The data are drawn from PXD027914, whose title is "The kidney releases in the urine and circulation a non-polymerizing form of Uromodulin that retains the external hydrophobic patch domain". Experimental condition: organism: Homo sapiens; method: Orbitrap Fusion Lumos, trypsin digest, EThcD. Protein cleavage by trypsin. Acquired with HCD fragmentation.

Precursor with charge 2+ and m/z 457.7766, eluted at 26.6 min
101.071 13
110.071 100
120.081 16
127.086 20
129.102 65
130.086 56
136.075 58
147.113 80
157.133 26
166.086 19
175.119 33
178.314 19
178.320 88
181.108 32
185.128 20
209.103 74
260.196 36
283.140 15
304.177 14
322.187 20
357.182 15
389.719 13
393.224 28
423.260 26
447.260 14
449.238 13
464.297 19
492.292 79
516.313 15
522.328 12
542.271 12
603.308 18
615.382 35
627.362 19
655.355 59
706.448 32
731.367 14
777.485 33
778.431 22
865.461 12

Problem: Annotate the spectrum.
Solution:
y(1) +K	147.113
y(2) +L	260.196
y(3) +Y	423.260
y(4) +V	522.328
y(6) +IA	706.448
y(7) +A	777.485
b(2) +HA	209.103
b(3) +I	322.187
b(4) +A	393.224
b(5) +V	492.292
b(6) +Y	655.355
y(1)-H2O	129.102
y(1)-NH3	130.086
b(3)-H2O	304.177
a(2)	181.108
a(5)	464.297
a(6)	627.362
internal-AI-CO	157.133
internal-AI	185.128
internal-IAVY	447.260
Imm-H	110.071
Imm-Y	136.075

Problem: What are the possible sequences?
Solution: HAIAVYLK
P(correct): 99%
Lower-ranked matches: nothing close

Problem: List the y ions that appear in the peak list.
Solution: y1, y2, y3, y4, y6 and y7.